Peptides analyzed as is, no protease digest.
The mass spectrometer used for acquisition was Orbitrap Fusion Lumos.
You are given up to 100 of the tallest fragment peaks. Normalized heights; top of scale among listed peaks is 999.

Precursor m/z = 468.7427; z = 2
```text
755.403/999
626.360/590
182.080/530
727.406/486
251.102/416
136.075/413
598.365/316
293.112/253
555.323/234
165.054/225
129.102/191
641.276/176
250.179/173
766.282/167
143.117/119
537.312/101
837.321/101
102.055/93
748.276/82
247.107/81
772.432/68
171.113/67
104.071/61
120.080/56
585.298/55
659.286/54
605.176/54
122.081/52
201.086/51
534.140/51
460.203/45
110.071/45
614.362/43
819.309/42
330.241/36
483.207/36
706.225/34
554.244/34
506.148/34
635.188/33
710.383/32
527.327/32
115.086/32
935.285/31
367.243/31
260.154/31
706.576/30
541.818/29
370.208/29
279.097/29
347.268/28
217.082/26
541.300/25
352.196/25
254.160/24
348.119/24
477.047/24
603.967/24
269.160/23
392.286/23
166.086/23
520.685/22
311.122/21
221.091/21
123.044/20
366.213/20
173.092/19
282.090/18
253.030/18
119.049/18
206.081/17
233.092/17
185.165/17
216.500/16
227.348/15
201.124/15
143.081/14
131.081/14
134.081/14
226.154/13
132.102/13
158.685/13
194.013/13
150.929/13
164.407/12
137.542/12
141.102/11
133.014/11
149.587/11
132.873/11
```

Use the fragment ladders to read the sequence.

Charge 2+ and m/z 468.7427 put the neutral mass of the precursor at 935.471 Da.

y series, C-terminal end first, starting from the mass of water plus a proton (19.018):
y1 182.080: +163.062 = Y
y2 311.122: +129.042 = E
y4 483.207: +172.085 = a gap that could be A + T
Last y ion to MH+: 453.27 = a stretch that the mass alone does not identify

Starting from a proton (1.007), the b series reads from the N-terminus:
b2 254.160: +253.153 = a gap that could be P + R
b3 367.243: +113.083 = L/I
b5 555.323: +188.080 = a gap that could be G + M, or S + T
b6 626.360: +71.037 = A
b7 755.403: +129.043 = E
Taking water and the last b ion from MH+ leaves 163.06 = Y

Between the cleavages of b 367.243 and y 483.207, by the precursor mass: 87.04 = S
Between the cleavages of b 555.323 and y 483.207, by the precursor mass: 101.04 = T

Partial sequence: {253.153}LSTAEY. I and L are not distinguished.

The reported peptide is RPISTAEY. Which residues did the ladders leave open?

RP weighs 253.154, for the gap of 253.153.
Peptide mass: 935.471 Da (calculated).

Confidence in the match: almost certain
Peak labels:
102.06,immonium E
136.08,immonium Y
173.09,internal-TA
182.08,y1+
201.09,internal-AE
201.12,internal-IS
254.16,b2+
269.16,b5-H2O++
293.11,y2-H2O+
311.12,y2+
367.24,b3+
483.21,y4+
527.33,a5+
537.31,b5-H2O+
555.32,b5+
598.37,a6+
626.36,b6+
727.41,a7+
755.40,b7+